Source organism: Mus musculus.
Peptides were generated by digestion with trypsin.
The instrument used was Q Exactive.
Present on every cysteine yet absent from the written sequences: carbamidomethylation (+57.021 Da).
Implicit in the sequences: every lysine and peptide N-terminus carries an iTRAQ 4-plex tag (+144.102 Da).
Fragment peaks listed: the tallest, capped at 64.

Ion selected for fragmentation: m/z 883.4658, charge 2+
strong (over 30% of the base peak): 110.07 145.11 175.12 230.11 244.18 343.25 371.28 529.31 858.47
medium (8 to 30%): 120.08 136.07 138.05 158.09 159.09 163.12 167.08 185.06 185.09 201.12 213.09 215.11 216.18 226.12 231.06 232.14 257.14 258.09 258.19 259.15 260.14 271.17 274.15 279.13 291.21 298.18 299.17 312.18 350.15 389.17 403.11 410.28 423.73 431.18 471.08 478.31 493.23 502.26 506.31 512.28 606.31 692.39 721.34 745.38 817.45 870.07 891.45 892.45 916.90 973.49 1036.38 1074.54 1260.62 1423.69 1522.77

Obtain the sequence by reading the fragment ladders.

Precursor m/z = 883.4658, charge = 2+, neutral mass = 1764.917 Da.

Take water plus a proton (19.018) as the start and read the y series from the C-terminus:
y1 175.12: +156.10 = R
y2 232.14: +57.02 = G
y(n) 529.31: +297.17 = unidentified residues
y(n) 745.38: +216.07 = a gap, perhaps D + T, or E + S
y(n) 858.47: +113.09 = L/I
y(n) 973.49: +115.02 = D
y(n) 1074.54: +101.05 = T
y(n) 1260.62: +186.08 = W
y(n) 1423.69: +163.07 = Y
y(n) 1522.77: +99.08 = V
Gap from the last y ion to MH+: 243.15 = V with the terminal +144.10

b-ion series, N-terminus onward, starting at 1.007 (a proton):
b1 244.18: +243.17 = V with the terminal +144.10
b2 343.25: +99.07 = V
b3 506.31: +163.06 = Y
b4 692.39: +186.08 = W

Partial sequence: VVYWTDL[gap 216.07][gap 297.17]GR. Any L could be I.

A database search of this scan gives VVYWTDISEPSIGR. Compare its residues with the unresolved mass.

216.07: SE, 216.075 by calculation
297.17: PSI, 297.169 by calculation
Peptide mass: 1764.917 Da (calculated).

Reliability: 99%
Peaks accounted for: 136.07: immonium Y, 145.11: whole tag, 158.09: y_1-NH3, 159.09: immonium W, 167.08: int(PS-H2O), 175.12: y_1, 185.09: int(PS), 201.12: int(IS), 215.11: y_2-NH3, 216.18: a_1, 232.14: y_2, 244.18: b_1, 298.18: int(PSI), 343.25: b_2, 350.15: int(YW), 478.31: a_3, 506.31: b_3, 512.28: y_5-NH3, 529.31: y_5, 692.39: b_4, 745.38: y_7, 858.47: y_8, 973.49: y_9, 1074.54: y_10, 1260.62: y_11, 1423.69: y_12, 1522.77: y_13